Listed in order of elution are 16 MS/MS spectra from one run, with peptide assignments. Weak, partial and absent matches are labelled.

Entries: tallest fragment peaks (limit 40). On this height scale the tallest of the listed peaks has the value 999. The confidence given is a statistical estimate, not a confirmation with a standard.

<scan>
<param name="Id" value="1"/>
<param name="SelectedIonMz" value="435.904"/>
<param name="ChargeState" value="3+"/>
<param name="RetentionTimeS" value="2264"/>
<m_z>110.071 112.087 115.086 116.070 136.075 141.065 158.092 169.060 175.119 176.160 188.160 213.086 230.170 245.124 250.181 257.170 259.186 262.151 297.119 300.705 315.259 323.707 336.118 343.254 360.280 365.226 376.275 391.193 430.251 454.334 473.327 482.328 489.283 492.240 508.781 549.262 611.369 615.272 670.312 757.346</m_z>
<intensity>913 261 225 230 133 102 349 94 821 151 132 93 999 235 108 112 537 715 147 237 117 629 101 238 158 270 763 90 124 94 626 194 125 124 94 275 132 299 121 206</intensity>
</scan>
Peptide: (tmt)-LREQ(deam)GTESR
Match confidence: strong, 95%
Bond coverage: 7 of 8 | Precursor neutral mass: 1304.690 Da
Peak annotations:
175.119 → y1
262.151 → y2
391.193 → y3
492.240 → y4
549.262 → y5
343.254 → b1
250.181 → b2++
158.092 → y1-NH3
245.124 → y2-NH3
482.328 → b2-NH3
611.369 → b3-NH3
315.259 → a1
112.087 → immonium R-NH3
230.170 → cleaved tag

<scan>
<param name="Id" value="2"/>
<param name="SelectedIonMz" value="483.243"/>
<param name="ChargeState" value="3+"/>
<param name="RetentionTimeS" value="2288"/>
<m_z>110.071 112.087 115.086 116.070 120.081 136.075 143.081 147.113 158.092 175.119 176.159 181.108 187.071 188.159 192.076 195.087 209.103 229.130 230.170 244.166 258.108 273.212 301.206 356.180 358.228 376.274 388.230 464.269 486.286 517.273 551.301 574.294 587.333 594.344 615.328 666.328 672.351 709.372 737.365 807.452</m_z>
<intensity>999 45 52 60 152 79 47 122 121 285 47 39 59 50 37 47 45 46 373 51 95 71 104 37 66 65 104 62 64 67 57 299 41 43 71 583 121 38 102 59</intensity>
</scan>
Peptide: (tmt)-AYSN(deam)AHGEAAAR
Match confidence: very strong, 99%
Bond coverage: 9 of 11 | Precursor neutral mass: 1446.707 Da
Peak annotations:
175.119 → y1
388.230 → y4
517.273 → y5
574.294 → y6
356.180 → y7++
301.206 → b1
464.269 → b2
551.301 → b3
666.328 → b4
737.365 → b5
158.092 → y1-NH3
229.130 → y2-NH3
273.212 → a1
709.372 → a5
115.086 → int AA-CO
143.081 → int AA
181.108 → int AH-CO
187.071 → int N(deam)A
195.087 → int HG
209.103 → int AH
258.108 → int GEA
110.071 → immonium H
112.087 → immonium R-NH3
136.075 → immonium Y
230.170 → cleaved tag

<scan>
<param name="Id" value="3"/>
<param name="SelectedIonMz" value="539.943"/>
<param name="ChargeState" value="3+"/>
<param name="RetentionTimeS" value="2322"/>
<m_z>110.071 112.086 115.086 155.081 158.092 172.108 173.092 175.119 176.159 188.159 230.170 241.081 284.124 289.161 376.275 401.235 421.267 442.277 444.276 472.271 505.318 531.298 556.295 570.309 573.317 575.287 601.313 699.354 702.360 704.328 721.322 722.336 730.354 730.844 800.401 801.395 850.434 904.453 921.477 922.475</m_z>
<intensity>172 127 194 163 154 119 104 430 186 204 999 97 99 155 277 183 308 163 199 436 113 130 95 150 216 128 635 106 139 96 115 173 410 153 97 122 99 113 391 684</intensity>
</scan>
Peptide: no confident match
Precursor neutral mass: 1616.807 Da

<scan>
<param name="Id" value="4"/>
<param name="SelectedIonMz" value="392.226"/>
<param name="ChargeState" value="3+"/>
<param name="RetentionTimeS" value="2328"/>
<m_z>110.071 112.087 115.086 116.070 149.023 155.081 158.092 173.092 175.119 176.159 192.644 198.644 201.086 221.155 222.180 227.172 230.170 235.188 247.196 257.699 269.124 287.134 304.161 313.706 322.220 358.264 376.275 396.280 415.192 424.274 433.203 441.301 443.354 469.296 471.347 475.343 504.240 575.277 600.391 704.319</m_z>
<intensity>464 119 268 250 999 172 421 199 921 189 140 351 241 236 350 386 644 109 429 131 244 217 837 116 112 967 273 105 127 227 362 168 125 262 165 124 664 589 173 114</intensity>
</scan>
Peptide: K(tmt)LEAAEER
Match confidence: moderate, 65%
Other contenders: (tmt)-KLEAAEER (very weak, 35%)
The peaks do not settle the modification site.
Precursor neutral mass: 1173.656 Da
Peak annotations, assuming the first:
175.119 → y1
304.161 → y2
433.203 → y3
504.240 → y4
575.277 → y5
704.319 → y6
471.347 → b2
600.391 → b3
158.092 → y1-NH3
287.134 → y2-NH3
415.192 → y3-H2O
227.172 → b2-H2O++
443.354 → a2
112.087 → immonium R-NH3
230.170 → cleaved tag

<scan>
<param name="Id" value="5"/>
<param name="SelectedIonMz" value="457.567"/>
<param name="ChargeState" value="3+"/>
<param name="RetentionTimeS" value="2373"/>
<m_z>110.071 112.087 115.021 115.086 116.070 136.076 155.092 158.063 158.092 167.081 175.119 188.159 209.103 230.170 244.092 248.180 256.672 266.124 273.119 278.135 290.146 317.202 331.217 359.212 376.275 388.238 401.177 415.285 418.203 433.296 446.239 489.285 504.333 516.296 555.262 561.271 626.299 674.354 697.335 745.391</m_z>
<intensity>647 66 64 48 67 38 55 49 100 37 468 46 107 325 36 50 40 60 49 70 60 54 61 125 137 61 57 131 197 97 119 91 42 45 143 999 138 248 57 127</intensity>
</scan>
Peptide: (tmt)-ESDLAAHQDR
Match confidence: very strong, 99%
Bond coverage: 9 of 9 | Precursor neutral mass: 1369.679 Da
Peak annotations:
175.119 → y1
290.146 → y2
418.203 → y3
555.262 → y4
278.135 → y4++
626.299 → y5
697.335 → y6
359.212 → b1
446.239 → b2
561.271 → b3
674.354 → b4
745.391 → b5
158.092 → y1-NH3
273.119 → y2-NH3
401.177 → y3-NH3
331.217 → a1
209.103 → int AH
244.092 → int QD
266.124 → int HQ
110.071 → immonium H
112.087 → immonium R-NH3
230.170 → cleaved tag

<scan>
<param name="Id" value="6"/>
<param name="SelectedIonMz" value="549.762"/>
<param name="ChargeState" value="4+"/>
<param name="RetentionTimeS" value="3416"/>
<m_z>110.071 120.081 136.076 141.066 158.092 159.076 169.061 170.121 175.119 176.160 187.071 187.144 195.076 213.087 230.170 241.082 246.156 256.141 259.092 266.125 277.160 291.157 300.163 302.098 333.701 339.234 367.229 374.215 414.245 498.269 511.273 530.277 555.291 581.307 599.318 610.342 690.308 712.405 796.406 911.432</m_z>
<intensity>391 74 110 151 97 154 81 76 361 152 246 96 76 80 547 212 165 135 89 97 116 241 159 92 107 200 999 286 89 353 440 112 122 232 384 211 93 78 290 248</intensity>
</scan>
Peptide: (tmt)-HMTLEGEEEN(deam)GEVHQAR
Match confidence: very strong, 98%
Bond coverage: 11 of 16 | Precursor neutral mass: 2195.019 Da
Peak annotations:
175.119 → y1
246.156 → y2
374.215 → y3
511.273 → y4
256.141 → y4++
610.342 → y5
796.406 → y7
911.432 → y8
367.229 → b1
498.269 → b2
599.318 → b3
300.163 → b3++
712.405 → b4
158.092 → y1-NH3
581.307 → b3-H2O
291.157 → b3-H2O++
339.234 → a1
159.076 → int EG-CO
169.061 → int EG-H2O
187.071 → int EG
241.082 → int EE-H2O
259.092 → int EE
266.125 → int HQ
302.098 → int EN(deam)G
110.071 → immonium H
230.170 → cleaved tag

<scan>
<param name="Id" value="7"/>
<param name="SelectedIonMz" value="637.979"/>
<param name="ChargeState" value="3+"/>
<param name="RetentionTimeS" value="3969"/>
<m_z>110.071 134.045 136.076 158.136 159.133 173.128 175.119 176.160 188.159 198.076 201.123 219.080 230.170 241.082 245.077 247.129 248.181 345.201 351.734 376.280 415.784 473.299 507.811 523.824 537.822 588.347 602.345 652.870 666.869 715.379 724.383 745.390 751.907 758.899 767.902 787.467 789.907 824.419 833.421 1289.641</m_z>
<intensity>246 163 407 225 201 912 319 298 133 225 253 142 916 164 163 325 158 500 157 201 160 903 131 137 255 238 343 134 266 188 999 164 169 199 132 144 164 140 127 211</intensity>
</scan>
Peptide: DK(tmt)K(tmt)DEEEDMSLD
Match confidence: very strong, 99%
Bond coverage: 9 of 11 | Precursor neutral mass: 1910.915 Da
Peak annotations:
134.045 → y1
247.129 → y2
473.299 → b2
415.784 → b3++
537.822 → b5++
602.345 → b6++
666.869 → b7++
724.383 → b8++
789.907 → b9++
833.421 → b10++
715.379 → b8-H2O++
824.419 → b10-H2O++

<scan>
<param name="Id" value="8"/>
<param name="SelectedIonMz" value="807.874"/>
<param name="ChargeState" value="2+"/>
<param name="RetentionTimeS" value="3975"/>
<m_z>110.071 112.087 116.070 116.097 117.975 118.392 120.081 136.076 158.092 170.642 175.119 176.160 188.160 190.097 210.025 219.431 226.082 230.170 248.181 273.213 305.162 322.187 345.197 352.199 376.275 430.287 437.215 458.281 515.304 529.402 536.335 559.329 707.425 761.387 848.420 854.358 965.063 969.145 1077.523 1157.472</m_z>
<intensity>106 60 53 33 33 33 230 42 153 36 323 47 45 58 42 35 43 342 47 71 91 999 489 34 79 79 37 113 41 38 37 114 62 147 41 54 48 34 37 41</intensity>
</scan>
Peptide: (tmt)-DITSDSENSN(deam)FR
Match confidence: very strong, 99%
Bond coverage: 8 of 11 | Precursor neutral mass: 1613.733 Da
Peak annotations:
175.119 → y1
322.187 → y2
437.215 → y3
854.358 → y7
1157.472 → y10
345.197 → b1
458.281 → b2
559.329 → b3
761.387 → b5
848.420 → b6
158.092 → y1-NH3
305.162 → y2-NH3
430.287 → a2
112.087 → immonium R-NH3
120.081 → immonium F
230.170 → cleaved tag

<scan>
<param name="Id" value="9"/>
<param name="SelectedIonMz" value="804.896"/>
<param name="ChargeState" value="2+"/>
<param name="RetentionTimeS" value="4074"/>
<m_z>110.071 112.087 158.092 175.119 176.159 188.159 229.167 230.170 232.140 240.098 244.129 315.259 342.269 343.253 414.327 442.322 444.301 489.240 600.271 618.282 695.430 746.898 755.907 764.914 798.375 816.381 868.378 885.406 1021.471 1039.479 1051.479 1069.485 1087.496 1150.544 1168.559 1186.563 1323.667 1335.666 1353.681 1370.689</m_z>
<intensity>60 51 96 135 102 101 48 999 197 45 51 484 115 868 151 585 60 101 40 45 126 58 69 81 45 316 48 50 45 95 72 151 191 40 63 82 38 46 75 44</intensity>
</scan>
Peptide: (tmt)-IVPSS(ph)PTEQEGR
Match confidence: strong, 95%
Bond coverage: 7 of 11 | Precursor neutral mass: 1607.777 Da
Peak annotations:
175.119 → y1
232.140 → y2
489.240 → y4
618.282 → y5
816.381 → y7
343.253 → b1
442.322 → b2
158.092 → y1-NH3
600.271 → y5-H2O
798.375 → y7-H2O
885.406 → y8-H3PO4
1069.485 → y10-H3PO4
1168.559 → y11-H3PO4
695.430 → b5-H3PO4
315.259 → a1
414.327 → a2
755.907 → p-H3PO4++
112.087 → immonium R-NH3
230.170 → cleaved tag

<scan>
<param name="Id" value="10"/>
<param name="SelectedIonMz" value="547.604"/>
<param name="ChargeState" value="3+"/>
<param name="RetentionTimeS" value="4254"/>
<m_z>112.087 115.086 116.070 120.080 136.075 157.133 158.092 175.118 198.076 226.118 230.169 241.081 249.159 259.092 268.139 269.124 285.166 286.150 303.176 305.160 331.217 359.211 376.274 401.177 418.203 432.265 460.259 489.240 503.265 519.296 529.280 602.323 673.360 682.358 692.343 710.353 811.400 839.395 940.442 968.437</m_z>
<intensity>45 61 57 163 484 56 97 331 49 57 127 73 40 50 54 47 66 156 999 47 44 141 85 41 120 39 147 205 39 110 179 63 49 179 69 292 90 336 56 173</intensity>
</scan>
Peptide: (tmt)-ETSYEEALAN(deam)QR
Match confidence: very strong, 99%
Bond coverage: 10 of 11 | Precursor neutral mass: 1639.790 Da
Peak annotations:
175.118 → y1
303.176 → y2
418.203 → y3
489.240 → y4
602.323 → y5
673.360 → y6
359.211 → b1
460.259 → b2
710.353 → b4
839.395 → b5
968.437 → b6
158.092 → y1-NH3
285.166 → y2-H2O
286.150 → y2-NH3
401.177 → y3-NH3
529.280 → b3-H2O
692.343 → b4-H2O
331.217 → a1
432.265 → a2
519.296 → a3
682.358 → a4
811.400 → a5
940.442 → a6
241.081 → int EE-H2O
259.092 → int EE
112.087 → immonium R-NH3
136.075 → immonium Y
230.169 → cleaved tag

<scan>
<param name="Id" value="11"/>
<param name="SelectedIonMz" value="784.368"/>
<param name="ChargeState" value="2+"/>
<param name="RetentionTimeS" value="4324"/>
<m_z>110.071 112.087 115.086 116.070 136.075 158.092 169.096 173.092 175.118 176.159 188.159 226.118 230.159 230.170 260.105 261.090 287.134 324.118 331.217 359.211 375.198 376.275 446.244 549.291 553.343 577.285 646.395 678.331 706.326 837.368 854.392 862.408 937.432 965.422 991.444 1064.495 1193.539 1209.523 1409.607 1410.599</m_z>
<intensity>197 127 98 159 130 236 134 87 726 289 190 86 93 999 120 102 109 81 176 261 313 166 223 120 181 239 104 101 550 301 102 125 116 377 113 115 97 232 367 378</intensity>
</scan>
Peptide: (tmt)-ESMQ(deam)MQVEAER
Match confidence: very strong, 99%
Bond coverage: 9 of 10 | Precursor neutral mass: 1566.721 Da
Peak annotations:
175.118 → y1
375.198 → y3
862.408 → y7
991.444 → y8
1209.523 → y10
359.211 → b1
446.244 → b2
577.285 → b3
706.326 → b4
837.368 → b5
965.422 → b6
1064.495 → b7
1193.539 → b8
158.092 → y1-NH3
287.134 → y2-NH3
331.217 → a1
549.291 → a3
678.331 → a4
937.432 → a6
260.105 → int MQ
261.090 → int MQ(deam)
112.087 → immonium R-NH3
230.170 → cleaved tag

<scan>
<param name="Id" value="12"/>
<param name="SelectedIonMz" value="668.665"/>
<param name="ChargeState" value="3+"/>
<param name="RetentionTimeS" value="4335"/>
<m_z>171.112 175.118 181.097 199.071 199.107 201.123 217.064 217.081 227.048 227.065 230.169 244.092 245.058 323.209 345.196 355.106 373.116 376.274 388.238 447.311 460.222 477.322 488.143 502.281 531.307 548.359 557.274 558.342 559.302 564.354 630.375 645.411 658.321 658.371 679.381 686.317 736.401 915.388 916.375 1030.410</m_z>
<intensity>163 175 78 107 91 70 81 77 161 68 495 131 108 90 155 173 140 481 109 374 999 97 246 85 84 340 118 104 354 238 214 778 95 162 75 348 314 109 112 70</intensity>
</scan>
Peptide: (tmt)-DDPENDN(deam)SELPTAK(tmt)
Match confidence: moderate, 75%
Other contenders: (tmt)-DDPEN(deam)DNSELPTAK(tmt) (very weak, 25%)
The peaks do not settle the modification site.
Precursor neutral mass: 2002.973 Da
Peak annotations, assuming the first:
376.274 → y1
447.311 → y2
548.359 → y3
645.411 → y4
323.209 → y4++
345.196 → b1
460.222 → b2
557.274 → b3
686.317 → b4
915.388 → b6
1030.410 → b7
658.321 → a4
171.112 → int PT-CO
181.097 → int PT-H2O
199.071 → int SE-H2O
199.107 → int PT
217.081 → int SE
244.092 → int EN
230.169 → cleaved tag

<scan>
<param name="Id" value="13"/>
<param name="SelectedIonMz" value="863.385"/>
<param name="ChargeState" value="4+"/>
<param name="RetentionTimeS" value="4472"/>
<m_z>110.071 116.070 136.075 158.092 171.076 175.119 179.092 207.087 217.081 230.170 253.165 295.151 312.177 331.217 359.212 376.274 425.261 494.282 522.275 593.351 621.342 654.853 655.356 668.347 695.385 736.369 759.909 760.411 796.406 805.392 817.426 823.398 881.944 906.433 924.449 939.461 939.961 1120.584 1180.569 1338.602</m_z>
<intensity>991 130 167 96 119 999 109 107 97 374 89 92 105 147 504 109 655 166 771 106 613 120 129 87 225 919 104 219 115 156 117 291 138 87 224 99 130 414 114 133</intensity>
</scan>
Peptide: (tmt)-EYVN(deam)S(ph)TSEESHDEDEIRPVQQQDLHR
Match confidence: strong, 90%
Bond coverage: 15 of 25 | Precursor neutral mass: 3449.511 Da
Peak annotations:
175.119 → y1
312.177 → y2
425.261 → y3
668.347 → y5
796.406 → y6
1120.584 → y9
695.385 → y11++
759.909 → y12++
817.426 → y13++
881.944 → y14++
939.461 → y15++
359.212 → b1
522.275 → b2
621.342 → b3
736.369 → b4
158.092 → y1-NH3
295.151 → y2-NH3
805.392 → b5-H3PO4
906.433 → b6-H3PO4
331.217 → a1
494.282 → a2
593.351 → a3
217.081 → int SE
110.071 → immonium H
136.075 → immonium Y
230.170 → cleaved tag
939.961 → y15++ 13C

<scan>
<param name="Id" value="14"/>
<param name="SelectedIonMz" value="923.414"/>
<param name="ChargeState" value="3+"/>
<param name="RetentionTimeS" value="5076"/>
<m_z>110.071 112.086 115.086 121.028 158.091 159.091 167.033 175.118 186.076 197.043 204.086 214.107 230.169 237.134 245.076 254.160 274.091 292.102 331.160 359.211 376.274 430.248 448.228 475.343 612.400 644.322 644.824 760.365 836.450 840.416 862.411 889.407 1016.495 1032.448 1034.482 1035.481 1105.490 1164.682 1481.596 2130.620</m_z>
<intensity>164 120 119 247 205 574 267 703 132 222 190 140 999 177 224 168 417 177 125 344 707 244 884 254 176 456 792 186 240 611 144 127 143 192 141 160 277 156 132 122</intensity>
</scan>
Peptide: (tmt)-EASENETDMEDPREIQTDSWR via the M+1 peak
Match confidence: strong, 90%
Bond coverage: 9 of 20 | Precursor neutral mass: 2767.220 Da (M+1 peak)
Peak annotations:
175.118 → y1
448.228 → y3
1034.482 → y8
644.322 → y10++
359.211 → b1
430.248 → b2
760.365 → b5
889.407 → b6
1105.490 → b8
158.091 → y1-NH3
112.086 → immonium R-NH3
159.091 → immonium W
230.169 → cleaved tag
644.824 → y10++ 13C
1035.481 → y8 13C

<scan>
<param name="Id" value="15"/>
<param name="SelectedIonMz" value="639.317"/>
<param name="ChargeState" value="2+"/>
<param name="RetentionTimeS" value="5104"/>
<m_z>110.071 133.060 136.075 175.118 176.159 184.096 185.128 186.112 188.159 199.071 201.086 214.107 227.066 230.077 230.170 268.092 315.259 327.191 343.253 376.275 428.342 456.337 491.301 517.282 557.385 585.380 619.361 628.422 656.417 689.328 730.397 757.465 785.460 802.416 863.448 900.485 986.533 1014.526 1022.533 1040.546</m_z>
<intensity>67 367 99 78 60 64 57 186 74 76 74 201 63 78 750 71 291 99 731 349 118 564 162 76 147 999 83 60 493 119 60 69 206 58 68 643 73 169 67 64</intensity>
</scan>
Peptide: (tmt)-LIEAEDNMN
Match confidence: very strong, 99%
Bond coverage: 8 of 8 | Precursor neutral mass: 1276.619 Da
Peak annotations:
133.060 → y1
343.253 → b1
456.337 → b2
585.380 → b3
656.417 → b4
785.460 → b5
900.485 → b6
1014.526 → b7
315.259 → a1
428.342 → a2
557.385 → a3
628.422 → a4
757.465 → a5
986.533 → a7
201.086 → int EA
230.077 → int DN
230.170 → cleaved tag

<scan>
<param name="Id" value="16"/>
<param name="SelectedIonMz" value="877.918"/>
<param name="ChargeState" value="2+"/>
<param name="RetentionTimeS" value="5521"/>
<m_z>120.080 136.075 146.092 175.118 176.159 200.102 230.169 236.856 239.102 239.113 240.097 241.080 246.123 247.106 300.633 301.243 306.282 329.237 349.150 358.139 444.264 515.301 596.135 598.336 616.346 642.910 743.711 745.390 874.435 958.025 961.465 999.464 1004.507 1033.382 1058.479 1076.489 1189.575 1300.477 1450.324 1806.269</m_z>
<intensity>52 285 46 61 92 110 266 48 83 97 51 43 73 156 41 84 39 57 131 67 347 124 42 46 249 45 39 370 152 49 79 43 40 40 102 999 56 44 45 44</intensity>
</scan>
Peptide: (tmt)-VDATEESDLAQQYG
Match confidence: very strong, 99%
Bond coverage: 10 of 13 | Precursor neutral mass: 1753.821 Da
Peak annotations:
239.102 → y2
329.237 → b1
444.264 → b2
515.301 → b3
616.346 → b4
745.390 → b5
874.435 → b6
961.465 → b7
1076.489 → b8
1189.575 → b9
349.150 → y3-H2O
598.336 → b4-H2O
1058.479 → b8-H2O
301.243 → a1
200.102 → int AQ
136.075 → immonium Y
230.169 → cleaved tag

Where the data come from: Source organism: Homo sapiens. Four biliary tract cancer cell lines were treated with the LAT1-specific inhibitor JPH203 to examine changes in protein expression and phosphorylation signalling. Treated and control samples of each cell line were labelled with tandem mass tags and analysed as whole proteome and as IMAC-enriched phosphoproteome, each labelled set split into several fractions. Peptides were produced with trypsin as the protease. Which instrument? Q Exactive.